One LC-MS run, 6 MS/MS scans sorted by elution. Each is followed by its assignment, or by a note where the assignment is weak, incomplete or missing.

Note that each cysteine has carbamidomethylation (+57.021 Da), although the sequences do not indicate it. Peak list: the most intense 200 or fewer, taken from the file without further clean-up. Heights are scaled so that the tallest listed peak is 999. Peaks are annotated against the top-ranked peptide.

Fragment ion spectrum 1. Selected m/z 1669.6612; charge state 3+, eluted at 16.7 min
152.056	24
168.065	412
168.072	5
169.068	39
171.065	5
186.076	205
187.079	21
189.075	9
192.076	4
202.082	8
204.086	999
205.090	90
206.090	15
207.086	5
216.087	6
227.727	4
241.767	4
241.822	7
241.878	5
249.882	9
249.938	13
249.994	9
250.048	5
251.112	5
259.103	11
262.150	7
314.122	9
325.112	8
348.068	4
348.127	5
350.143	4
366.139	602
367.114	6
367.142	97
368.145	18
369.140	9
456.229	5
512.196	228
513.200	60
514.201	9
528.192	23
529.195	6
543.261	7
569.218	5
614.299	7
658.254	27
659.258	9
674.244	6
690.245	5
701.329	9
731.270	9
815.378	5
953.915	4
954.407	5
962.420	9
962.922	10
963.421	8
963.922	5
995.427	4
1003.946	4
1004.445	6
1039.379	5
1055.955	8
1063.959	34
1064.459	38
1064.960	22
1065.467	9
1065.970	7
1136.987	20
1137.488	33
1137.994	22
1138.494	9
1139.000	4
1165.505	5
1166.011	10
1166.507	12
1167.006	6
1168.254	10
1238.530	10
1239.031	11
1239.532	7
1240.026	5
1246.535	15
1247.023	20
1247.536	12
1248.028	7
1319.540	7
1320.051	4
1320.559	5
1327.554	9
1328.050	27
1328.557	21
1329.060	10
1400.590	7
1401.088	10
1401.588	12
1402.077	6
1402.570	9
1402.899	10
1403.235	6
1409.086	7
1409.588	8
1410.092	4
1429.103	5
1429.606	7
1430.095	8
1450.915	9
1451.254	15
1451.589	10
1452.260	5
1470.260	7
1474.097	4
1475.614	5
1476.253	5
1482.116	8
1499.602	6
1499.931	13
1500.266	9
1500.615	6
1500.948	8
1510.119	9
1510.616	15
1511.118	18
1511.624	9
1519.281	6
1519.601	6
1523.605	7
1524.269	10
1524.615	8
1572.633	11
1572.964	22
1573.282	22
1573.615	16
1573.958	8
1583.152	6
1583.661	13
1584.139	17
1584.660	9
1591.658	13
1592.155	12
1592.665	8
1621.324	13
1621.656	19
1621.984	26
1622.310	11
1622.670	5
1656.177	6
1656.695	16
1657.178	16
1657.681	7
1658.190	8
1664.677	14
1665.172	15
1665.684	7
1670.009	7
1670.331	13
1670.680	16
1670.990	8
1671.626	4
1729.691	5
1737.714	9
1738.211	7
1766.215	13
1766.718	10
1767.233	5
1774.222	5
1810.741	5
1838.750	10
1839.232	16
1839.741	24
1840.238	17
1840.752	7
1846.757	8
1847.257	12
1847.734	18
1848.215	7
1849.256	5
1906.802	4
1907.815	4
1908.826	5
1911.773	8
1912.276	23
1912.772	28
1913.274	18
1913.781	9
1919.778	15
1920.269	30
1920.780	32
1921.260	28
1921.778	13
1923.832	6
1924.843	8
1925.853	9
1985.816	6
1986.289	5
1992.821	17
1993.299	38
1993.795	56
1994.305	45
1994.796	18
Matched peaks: no assignments
Shortlist: no confident match

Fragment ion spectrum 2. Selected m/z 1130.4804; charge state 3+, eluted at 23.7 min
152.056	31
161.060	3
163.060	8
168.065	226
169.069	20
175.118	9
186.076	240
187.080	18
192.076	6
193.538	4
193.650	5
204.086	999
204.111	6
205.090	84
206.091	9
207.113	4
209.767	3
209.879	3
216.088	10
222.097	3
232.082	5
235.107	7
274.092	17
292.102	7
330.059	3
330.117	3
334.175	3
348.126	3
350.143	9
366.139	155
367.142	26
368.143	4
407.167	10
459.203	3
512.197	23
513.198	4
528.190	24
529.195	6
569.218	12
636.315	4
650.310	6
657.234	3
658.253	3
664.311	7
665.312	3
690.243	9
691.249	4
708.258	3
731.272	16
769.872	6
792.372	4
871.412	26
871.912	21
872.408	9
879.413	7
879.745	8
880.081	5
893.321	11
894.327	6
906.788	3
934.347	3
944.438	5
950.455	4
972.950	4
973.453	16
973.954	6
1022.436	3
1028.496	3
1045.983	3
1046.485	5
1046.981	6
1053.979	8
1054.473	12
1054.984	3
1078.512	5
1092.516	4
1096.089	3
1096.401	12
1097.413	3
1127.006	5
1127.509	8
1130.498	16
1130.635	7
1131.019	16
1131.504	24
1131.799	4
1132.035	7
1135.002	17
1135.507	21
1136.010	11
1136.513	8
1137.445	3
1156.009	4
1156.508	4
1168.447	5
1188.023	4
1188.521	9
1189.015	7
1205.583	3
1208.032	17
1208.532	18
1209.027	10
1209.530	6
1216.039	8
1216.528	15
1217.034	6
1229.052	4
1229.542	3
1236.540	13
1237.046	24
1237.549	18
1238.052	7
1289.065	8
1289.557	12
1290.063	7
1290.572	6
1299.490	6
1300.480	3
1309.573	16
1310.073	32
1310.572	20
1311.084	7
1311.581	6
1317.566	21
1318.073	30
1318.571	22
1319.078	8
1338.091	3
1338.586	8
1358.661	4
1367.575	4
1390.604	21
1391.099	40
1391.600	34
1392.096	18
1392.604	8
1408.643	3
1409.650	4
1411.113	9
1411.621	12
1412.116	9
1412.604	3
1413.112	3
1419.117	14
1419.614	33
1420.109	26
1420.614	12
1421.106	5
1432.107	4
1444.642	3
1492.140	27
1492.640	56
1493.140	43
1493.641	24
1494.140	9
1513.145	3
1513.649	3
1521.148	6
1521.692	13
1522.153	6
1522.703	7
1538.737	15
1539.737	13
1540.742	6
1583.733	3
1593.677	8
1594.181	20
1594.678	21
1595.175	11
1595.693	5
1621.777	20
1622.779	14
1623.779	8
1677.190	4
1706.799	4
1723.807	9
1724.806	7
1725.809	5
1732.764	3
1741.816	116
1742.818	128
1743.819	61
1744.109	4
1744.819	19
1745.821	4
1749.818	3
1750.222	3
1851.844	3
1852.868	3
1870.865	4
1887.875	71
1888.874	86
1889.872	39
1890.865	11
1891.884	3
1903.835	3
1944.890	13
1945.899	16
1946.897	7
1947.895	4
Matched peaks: no assignments
Shortlist: no peptide assigned

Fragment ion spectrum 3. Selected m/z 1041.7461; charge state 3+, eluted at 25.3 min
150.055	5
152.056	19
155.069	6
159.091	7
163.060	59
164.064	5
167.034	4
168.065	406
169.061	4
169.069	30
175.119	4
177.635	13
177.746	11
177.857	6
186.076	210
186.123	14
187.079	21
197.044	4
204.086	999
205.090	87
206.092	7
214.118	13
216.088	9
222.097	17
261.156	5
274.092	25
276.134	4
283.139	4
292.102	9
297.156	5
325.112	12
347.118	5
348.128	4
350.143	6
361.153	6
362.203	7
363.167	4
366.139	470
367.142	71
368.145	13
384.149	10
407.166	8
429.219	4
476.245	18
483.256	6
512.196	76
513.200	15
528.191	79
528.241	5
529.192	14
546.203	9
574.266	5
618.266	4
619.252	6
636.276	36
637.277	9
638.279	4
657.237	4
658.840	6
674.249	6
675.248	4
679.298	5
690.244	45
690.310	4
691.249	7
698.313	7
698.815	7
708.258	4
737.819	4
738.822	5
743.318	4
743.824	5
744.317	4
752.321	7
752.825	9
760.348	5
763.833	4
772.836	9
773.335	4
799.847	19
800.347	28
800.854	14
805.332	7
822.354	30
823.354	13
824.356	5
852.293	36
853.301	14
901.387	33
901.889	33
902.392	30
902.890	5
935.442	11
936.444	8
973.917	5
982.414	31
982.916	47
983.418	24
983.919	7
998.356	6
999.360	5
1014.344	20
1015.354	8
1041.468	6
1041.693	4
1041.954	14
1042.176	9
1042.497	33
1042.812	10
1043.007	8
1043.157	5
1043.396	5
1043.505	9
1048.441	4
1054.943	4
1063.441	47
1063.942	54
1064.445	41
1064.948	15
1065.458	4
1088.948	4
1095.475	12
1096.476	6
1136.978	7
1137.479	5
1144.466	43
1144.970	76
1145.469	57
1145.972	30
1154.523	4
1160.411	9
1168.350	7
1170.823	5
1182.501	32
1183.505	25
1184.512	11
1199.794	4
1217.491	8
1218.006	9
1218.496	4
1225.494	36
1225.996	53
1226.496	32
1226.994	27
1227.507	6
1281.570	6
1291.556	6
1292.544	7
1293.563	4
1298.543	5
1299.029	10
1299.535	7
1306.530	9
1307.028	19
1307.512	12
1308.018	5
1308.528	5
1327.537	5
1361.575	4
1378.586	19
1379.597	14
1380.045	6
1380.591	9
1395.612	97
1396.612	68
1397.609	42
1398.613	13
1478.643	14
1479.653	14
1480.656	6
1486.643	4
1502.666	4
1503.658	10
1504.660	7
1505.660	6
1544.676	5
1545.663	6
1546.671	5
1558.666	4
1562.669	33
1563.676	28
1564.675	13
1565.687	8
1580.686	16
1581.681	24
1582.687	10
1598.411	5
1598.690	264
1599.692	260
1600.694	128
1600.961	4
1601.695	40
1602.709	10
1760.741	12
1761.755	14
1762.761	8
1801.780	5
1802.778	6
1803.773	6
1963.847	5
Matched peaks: y4 at 476.245, y5 +C at 636.276, y6 +W at 822.354, y7 +L at 935.442, y8 +C at 1095.475, y9 +S at 1182.501, b2 +NV at 214.118, a2 at 186.123, ox HexNAc-2H2O at 168.065, ox HexNAc-H2O at 186.076, ox HexNAc at 204.086, ox HexHexNAc at 366.139, ox HexHexNAcFuc at 512.196, ox Hex2HexNAc at 528.191, Y1^2 at 799.847, Y2^2 at 901.387, Y3^2 at 982.414, Y4^2 at 1063.441, Y5^2 at 1144.466, Y0 at 1395.612, Y1 at 1598.690, internal WC at 347.118, internal SCL at 361.153, ox HexNAc-2H2O iso1 at 169.069, ox HexNAc-H2O iso1 at 187.079, ox HexNAc iso1 at 205.090, ox HexNAc iso2 at 206.092, ox HexHexNAc iso1 at 367.142, ox HexHexNAc iso2 at 368.145, ox HexHexNAcFuc iso1 at 513.200, ox Hex2HexNAc iso1 at 529.192, y5 iso1 at 637.277, y5 iso2 at 638.279, Y1^2 iso1 at 800.347, Y1^2 iso2 at 800.854, y6 iso1 at 823.354, y6 iso2 at 824.356, Y2^2 iso1 at 901.889, Y2^2 iso2 at 902.392, Y2^2 iso3 at 902.890, y7 iso1 at 936.444, Y3^2 iso1 at 982.916, Y3^2 iso2 at 983.418, Y3^2 iso3 at 983.919, Y4^2 iso1 at 1063.942, Y4^2 iso2 at 1064.445, Y4^2 iso3 at 1064.948, y8 iso1 at 1096.476, Y5^2 iso1 at 1144.970, Y5^2 iso2 at 1145.469, Y5^2 iso3 at 1145.972, y9 iso1 at 1183.505, y9 iso2 at 1184.512, Y0 iso1 at 1396.612, Y0 iso2 at 1397.609, Y0 iso3 at 1398.613, Y1 iso1 at 1599.692, Y1 iso2 at 1600.694, Y1 iso3 at 1601.695
Shortlist:
  N(+1727.61)VSCLWCNTNK [strong]

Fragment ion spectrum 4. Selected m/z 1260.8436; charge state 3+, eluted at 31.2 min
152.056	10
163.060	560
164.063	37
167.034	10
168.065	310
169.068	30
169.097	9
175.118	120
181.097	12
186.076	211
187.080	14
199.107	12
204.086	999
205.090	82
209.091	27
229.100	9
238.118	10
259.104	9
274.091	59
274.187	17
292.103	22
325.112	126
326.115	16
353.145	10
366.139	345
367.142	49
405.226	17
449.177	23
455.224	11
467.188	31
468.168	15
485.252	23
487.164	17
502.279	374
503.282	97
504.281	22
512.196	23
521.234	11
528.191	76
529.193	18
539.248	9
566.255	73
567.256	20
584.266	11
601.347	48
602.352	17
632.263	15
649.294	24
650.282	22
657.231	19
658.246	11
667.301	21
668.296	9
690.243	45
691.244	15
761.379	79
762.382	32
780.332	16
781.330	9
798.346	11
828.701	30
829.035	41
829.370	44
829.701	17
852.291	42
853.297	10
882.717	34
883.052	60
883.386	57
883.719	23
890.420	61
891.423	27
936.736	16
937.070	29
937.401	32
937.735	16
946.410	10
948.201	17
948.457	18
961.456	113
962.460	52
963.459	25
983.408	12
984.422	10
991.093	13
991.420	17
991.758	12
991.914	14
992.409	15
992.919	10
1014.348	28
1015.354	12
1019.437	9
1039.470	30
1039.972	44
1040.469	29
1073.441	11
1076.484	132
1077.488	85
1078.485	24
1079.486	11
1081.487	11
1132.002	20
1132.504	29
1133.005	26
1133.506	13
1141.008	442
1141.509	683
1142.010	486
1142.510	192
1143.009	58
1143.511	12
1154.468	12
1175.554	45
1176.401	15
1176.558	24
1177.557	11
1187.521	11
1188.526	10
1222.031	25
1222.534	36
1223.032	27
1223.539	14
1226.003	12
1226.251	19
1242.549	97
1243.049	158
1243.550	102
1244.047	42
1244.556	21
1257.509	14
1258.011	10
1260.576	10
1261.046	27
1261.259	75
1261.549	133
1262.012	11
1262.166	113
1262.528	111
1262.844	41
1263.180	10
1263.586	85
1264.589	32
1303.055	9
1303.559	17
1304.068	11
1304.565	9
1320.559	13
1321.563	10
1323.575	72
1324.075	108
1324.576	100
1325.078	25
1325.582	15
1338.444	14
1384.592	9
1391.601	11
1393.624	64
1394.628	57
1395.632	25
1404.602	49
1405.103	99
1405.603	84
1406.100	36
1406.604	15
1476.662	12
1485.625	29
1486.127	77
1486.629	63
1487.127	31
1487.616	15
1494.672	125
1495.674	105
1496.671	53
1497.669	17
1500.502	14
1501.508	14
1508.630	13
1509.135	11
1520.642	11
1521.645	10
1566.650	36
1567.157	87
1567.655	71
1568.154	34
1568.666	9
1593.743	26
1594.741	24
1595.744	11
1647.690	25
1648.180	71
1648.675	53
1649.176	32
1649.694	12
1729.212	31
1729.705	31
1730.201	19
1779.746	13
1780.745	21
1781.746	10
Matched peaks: y1 +R at 175.118, y2 +V at 274.187, y3 +M at 405.226, y4 +P at 502.279, y5 +V at 601.347, y6 +C at 761.379, y7 +E at 890.420, y8 +A at 961.456, y9 +D at 1076.484, y10 +V at 1175.554, y12 +MS at 1393.624, y13 +T at 1494.672, y14 +V at 1593.743, b6 at 584.266, y4-17 at 485.252, y13-18 at 1476.662, b2-18 at 209.091, b4-18 at 353.145, b5-18 at 467.188, b5-17 at 468.168, b6-18 at 566.255, b7-18 at 667.301, b8-18 at 798.346, a2 at 199.107, ox HexNAc-2H2O at 168.065, ox HexNAc-H2O at 186.076, ox HexNAc at 204.086, ox HexHexNAc at 366.139, ox Hex2HexNAc at 528.191, Y2^3 at 828.701, Y3^3 at 882.717, Y4^3 at 936.736, Y0^2 at 1039.470, Y1^2 at 1141.008, Y2^2 at 1242.549, Y3^2 at 1323.575, Y4^2 at 1404.602, Y5^2 at 1485.625, internal PM at 229.100, internal GSN at 259.104, internal PGSNV at 455.224, ox HexNAc-2H2O iso1 at 169.068, ox HexNAc-H2O iso1 at 187.080, ox HexNAc iso1 at 205.090, ox HexHexNAc iso1 at 367.142, y4 iso1 at 503.282, y4 iso2 at 504.281, ox Hex2HexNAc iso1 at 529.193, b6-18 iso1 at 567.256, y5 iso1 at 602.352, y6 iso1 at 762.382, Y2^3 iso1 at 829.035, Y2^3 iso2 at 829.370, Y2^3 iso3 at 829.701, Y3^3 iso1 at 883.052, Y3^3 iso2 at 883.386, Y3^3 iso3 at 883.719, y7 iso1 at 891.423, Y4^3 iso1 at 937.070, Y4^3 iso2 at 937.401, Y4^3 iso3 at 937.735, y8 iso1 at 962.460, y8 iso2 at 963.459, Y0^2 iso1 at 1039.972, Y0^2 iso2 at 1040.469, y9 iso1 at 1077.488, y9 iso2 at 1078.485, y9 iso3 at 1079.486, Y1^2 iso1 at 1141.509, Y1^2 iso2 at 1142.010, Y1^2 iso3 at 1142.510, y10 iso1 at 1176.558, y10 iso2 at 1177.557, Y2^2 iso1 at 1243.049, Y2^2 iso2 at 1243.550, Y2^2 iso3 at 1244.047, Y3^2 iso1 at 1324.075, Y3^2 iso2 at 1324.576, Y3^2 iso3 at 1325.078, y12 iso1 at 1394.628, y12 iso2 at 1395.632, Y4^2 iso1 at 1405.103, Y4^2 iso2 at 1405.603, Y4^2 iso3 at 1406.100, Y5^2 iso1 at 1486.127, Y5^2 iso2 at 1486.629, Y5^2 iso3 at 1487.127, y13 iso1 at 1495.674, y13 iso2 at 1496.671, y13 iso3 at 1497.669, y14 iso1 at 1594.741, y14 iso2 at 1595.744
Shortlist:
  EPGSNVTMSVDAECVPMVR, glycosylated (about 1703 Da of glycan, composition uncertain) [strong]

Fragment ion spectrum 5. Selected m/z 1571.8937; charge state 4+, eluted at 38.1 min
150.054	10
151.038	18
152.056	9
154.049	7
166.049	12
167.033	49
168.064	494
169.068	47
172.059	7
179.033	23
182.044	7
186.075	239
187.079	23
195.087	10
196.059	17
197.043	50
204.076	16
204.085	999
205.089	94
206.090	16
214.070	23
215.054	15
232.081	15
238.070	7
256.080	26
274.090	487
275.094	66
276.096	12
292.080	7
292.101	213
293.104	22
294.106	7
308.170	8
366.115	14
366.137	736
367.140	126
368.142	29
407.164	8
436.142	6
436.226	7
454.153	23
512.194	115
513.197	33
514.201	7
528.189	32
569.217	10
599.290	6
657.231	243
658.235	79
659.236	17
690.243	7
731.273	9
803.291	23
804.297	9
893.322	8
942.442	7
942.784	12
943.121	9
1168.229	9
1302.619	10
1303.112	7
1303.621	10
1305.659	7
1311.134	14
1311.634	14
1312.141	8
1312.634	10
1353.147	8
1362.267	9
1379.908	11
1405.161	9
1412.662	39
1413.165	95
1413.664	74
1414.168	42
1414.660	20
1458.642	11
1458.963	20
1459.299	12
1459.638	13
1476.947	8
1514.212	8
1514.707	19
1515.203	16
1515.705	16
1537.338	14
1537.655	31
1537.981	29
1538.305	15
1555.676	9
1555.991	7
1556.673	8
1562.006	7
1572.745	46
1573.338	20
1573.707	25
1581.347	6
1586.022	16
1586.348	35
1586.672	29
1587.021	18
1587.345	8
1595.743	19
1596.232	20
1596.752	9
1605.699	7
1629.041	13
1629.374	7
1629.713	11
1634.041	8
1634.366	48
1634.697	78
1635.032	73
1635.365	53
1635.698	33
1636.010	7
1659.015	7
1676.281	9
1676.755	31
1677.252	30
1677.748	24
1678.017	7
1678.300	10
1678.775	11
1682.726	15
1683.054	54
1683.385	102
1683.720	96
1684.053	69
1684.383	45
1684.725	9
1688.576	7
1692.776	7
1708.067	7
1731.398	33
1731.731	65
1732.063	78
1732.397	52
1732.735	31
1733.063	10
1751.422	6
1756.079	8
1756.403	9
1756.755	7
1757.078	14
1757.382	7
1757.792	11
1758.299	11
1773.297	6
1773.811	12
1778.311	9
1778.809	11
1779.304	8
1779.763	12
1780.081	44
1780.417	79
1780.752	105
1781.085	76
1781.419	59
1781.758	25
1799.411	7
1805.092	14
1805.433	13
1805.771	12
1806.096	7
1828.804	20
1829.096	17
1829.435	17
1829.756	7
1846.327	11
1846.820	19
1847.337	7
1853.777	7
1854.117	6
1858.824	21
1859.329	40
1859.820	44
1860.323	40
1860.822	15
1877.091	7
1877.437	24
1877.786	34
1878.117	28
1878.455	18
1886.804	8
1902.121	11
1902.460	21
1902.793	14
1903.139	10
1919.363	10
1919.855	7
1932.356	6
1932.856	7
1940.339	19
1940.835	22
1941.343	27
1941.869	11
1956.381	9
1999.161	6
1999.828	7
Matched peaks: no assignments
Shortlist: unassigned

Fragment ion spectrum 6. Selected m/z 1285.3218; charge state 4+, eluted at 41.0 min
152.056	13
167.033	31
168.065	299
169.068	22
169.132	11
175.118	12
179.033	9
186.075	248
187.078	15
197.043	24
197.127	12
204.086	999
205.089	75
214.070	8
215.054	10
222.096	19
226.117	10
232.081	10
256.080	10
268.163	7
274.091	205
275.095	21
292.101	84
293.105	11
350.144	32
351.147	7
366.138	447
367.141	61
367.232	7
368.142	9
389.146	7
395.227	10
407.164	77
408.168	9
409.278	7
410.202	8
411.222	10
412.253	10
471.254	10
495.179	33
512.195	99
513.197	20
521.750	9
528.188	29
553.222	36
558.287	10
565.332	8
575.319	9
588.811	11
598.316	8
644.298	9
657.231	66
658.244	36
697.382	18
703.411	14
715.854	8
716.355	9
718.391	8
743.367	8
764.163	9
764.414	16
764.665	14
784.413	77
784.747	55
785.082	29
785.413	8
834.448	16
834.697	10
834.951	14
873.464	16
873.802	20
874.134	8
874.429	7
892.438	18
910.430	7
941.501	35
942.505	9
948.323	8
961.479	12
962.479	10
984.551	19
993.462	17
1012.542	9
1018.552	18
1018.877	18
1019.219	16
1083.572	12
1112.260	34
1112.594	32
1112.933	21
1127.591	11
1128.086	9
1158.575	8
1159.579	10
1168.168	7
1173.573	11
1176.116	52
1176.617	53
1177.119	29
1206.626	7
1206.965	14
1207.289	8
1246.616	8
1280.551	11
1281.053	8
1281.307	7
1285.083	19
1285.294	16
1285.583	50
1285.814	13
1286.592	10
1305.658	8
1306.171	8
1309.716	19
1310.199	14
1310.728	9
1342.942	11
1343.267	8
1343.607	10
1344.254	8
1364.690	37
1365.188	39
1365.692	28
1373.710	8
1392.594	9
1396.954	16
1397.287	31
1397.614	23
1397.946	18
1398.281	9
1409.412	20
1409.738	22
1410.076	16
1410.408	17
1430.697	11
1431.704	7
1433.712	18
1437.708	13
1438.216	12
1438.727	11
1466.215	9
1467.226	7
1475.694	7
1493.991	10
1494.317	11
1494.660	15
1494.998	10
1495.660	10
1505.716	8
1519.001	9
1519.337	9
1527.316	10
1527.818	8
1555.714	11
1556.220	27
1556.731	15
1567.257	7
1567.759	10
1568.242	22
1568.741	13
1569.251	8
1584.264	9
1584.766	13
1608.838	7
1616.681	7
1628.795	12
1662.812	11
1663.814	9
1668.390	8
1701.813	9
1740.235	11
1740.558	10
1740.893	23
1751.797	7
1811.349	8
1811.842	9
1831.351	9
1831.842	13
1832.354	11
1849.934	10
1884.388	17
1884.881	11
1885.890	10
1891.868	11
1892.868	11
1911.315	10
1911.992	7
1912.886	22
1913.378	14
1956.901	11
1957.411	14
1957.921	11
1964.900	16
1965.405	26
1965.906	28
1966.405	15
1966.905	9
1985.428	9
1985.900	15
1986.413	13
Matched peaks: no assignments
Shortlist: not identified

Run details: The sample was digested using trypsin. Peptide fragmentation: HCD.